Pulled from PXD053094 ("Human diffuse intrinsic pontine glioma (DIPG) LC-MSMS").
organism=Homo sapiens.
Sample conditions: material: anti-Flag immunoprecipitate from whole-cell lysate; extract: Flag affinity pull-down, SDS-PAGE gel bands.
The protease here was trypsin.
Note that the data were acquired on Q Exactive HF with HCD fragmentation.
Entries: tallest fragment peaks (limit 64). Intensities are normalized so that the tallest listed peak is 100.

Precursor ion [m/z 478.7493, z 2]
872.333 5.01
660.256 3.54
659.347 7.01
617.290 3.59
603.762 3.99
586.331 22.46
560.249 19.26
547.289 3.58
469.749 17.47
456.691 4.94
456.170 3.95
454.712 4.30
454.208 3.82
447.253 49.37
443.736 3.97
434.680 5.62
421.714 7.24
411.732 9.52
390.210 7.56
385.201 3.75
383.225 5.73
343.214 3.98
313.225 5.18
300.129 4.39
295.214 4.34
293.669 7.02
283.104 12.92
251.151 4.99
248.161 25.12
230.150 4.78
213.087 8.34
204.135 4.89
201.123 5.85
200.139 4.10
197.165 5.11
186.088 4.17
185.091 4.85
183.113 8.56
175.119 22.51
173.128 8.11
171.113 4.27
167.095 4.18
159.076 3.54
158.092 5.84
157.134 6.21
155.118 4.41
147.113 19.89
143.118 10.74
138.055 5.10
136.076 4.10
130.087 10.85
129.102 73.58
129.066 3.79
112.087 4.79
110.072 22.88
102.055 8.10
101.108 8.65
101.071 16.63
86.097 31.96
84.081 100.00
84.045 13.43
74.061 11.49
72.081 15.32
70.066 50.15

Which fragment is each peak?
175.119: y1 +R; 390.210: y4 +ASG; 586.331: y6 +PV; 293.669: y6++; 186.088: b2 +QG; 300.129: b3 +N; 283.104: b3-NH3; 101.071: a1; 158.092: a2; 469.749: precursor-H2O++; 70.066: Imm-P; 72.081: Imm-V; 84.045: Imm-Q-NH3; 112.087: Imm-R-NH3

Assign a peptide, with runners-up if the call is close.
QGNAPVASGR, probability 0.99

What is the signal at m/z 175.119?
The annotation at m/z 175.119 is y1, which stands for the last residue (R), charge 1+.

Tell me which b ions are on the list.
b2 and b3.